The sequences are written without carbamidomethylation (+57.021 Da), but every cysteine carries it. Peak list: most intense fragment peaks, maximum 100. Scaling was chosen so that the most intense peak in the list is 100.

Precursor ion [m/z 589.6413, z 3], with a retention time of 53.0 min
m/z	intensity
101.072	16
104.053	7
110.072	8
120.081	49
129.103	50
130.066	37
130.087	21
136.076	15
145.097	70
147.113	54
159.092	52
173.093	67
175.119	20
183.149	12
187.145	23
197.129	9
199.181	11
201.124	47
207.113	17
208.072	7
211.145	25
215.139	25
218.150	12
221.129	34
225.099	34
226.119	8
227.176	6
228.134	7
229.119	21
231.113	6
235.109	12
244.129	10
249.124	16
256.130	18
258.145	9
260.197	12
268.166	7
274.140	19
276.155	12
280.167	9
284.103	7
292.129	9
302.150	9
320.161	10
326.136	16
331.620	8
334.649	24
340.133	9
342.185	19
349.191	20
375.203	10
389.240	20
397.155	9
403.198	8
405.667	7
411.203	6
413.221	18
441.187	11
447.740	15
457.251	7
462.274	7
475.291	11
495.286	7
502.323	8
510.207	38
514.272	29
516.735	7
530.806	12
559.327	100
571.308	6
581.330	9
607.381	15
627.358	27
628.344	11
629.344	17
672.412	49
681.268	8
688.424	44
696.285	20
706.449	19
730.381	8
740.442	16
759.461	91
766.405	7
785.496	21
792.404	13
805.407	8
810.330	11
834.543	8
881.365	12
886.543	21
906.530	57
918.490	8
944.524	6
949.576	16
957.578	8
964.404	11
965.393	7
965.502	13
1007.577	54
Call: SHGNNWNATILPLMAK 99%
Molecular formula: C78H123N23O22S
Error: +4.9 ppm
Intensity explained: 35%
Bonds covered: 12 of 15
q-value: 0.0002
Observed mass: 1765.902 Da
Order not shown by the fragments: S1-H2, G3-N5
Fragment matches: 147.11 [y1]; 218.15 [y2]; 349.19 [y3]; 462.27 [y4]; 559.33 [y5]; 280.17 [y5²⁺]; 672.41 [y6]; 785.50 [y7]; 886.54 [y8]; 957.58 [y9]; 225.10 [b2]; 510.21 [b5]; 696.29 [b6]; 810.33 [b7]; 405.67 [b7²⁺]; 881.37 [b8]; 441.19 [b8²⁺]; 129.10 [y1-H2O]; 130.09 [y1-NH3]; 201.12 [y2-NH3]; 340.13 [b6-NH3²⁺]; 397.16 [b7-NH3²⁺]; 964.40 [b9-H2O]; 965.39 [b9-NH3]; 342.19 [PLM internal]; 413.22 [PLMA internal]; 104.05 [imm M]; 110.07 [imm H]; 159.09 [imm W]
Probable co-eluting peptide: TATFAVSILEK (2+), giving 173.09 [b2]; 274.14 [b3]; 276.16 [y2]; 389.24 [y3]; 502.32 [y4]; 688.42 [y6]; 759.46 [y7]; 906.53 [y8]; 1007.58 [y9]

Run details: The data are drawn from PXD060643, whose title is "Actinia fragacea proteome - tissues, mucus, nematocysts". Sample from Actinia fragacea. Experimental condition: extract: SDT buffer protein extract, trypsin digest. Digestion enzyme: trypsin. For these measurements the instrument was Q Exactive HF and fragmentation was done by HCD.